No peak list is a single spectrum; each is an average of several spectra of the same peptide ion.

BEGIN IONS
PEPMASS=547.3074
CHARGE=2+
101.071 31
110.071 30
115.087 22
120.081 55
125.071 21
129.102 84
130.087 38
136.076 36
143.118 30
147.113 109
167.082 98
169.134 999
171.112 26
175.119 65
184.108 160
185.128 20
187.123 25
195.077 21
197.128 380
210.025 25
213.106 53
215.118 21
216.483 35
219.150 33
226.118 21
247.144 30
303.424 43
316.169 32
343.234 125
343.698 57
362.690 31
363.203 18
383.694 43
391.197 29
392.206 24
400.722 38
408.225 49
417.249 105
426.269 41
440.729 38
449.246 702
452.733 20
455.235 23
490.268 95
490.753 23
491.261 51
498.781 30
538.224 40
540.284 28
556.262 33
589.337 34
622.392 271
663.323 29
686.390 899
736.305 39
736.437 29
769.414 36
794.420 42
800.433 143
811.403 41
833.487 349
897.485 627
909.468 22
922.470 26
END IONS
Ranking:
- PVPNPT(me)MPVK, 99%
PTMs: methylation on T6
Molecular formula: C50H84N12O13S
Calculated monoisotopic mass: 1092.6002 Da
Order not fixed by the main ion series: T6-M7, P8-V9
Annotated peaks:
mz,ion
147.113,y1
343.234,y3
589.337,y5
686.390,y6
343.698,y6 2+
800.433,y7
400.722,y7 2+
897.485,y8
449.246,y8 2+
498.781,y9 2+
197.128,b2
408.225,b4
129.102,y1-H2O
130.087,y1-NH3
392.206,y7-NH3 2+
440.729,y8-NH3 2+
490.268,y9-NH3 2+
391.197,b4-NH3
169.134,a2
540.284,PT(me)MPV internal

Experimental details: Species sampled: Escherichia coli. How were the ions fragmented? By HCD.